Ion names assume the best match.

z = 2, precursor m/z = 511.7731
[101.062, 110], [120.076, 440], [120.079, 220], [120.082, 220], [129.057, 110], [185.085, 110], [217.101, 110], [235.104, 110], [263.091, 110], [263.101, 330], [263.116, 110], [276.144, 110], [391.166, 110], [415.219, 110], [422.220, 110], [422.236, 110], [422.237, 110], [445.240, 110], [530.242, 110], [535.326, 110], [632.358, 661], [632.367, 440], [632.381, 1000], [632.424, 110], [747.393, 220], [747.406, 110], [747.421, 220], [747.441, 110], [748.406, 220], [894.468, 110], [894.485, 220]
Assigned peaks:
m/z 120.079: imm(F)
m/z 391.166: b4
m/z 422.237: y4
m/z 535.326: y5
m/z 632.381: y6
m/z 747.406: y7
m/z 894.468: y8
Candidate peptides:
* GAFDPLGFAK	0.99
Modified residues: none; Calculated mass: 1021.5233 Da; Precursor error: +8.2 ppm; Bond coverage: 5 of 9; Precursor neutral mass: 1021.532 Da

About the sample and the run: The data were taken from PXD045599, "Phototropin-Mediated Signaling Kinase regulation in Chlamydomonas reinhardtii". Sample organism: Chlamydomonas reinhardtii. enzyme=trypsin. Acquisition was done on TripleTOF 5600.